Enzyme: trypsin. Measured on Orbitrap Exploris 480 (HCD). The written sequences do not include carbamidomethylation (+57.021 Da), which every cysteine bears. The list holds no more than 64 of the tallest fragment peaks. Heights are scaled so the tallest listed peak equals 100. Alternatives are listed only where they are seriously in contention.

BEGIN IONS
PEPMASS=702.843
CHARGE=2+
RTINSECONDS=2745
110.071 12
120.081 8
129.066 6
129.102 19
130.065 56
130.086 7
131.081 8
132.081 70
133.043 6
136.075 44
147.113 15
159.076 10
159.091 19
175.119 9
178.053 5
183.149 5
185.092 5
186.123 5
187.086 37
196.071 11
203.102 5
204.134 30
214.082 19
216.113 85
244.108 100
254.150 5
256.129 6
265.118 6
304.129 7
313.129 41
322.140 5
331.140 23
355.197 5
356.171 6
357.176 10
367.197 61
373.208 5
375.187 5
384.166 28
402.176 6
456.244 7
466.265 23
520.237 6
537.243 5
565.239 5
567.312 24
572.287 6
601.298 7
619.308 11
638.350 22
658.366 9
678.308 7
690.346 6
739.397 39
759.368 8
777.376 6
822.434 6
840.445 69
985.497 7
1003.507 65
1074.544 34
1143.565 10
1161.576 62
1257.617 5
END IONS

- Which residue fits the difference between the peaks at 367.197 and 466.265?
  The gap comes to 99.068. The residue that fits is valine (V), residue mass 99.068.

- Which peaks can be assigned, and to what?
  129.102 y(1)-H2O
130.086 y(1)-NH3
131.081 int SA-CO
136.075 Y immonium
147.113 y(1)
159.076 int SA
159.091 W immonium
185.092 int TT-H2O
186.123 y(2)-H2O
203.102 int TT
204.134 y(2)
216.113 a(2)
244.108 b(2)
265.118 int YT
304.129 int SAY-H2O
313.129 b(3)-H2O
322.140 int SAY
331.140 b(3)
367.197 y(3)
373.208 int TATV
375.187 int TTAT
384.166 b(4)-H2O
402.176 b(4)
466.265 y(4)
537.243 a(5)
565.239 b(5)
567.312 y(5)
572.287 y(11)-H2O 2+
638.350 y(6)
739.397 y(7)
822.434 y(8)-H2O
840.445 y(8)
985.497 y(9)-H2O
1003.507 y(9)
1074.544 y(10)
1143.565 y(11)-H2O
1161.576 y(11)

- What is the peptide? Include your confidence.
  GWSAYTTATVYGK 99%

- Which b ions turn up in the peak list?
  b2, b3, b4 and b5.

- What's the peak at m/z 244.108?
  The annotation at m/z 244.108 is b(2), which stands for the first 2 residues (GW), charge 1+.

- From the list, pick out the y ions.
  y1, y2, y3, y4, y5, y6, y7, y8, y9, y10 and y11.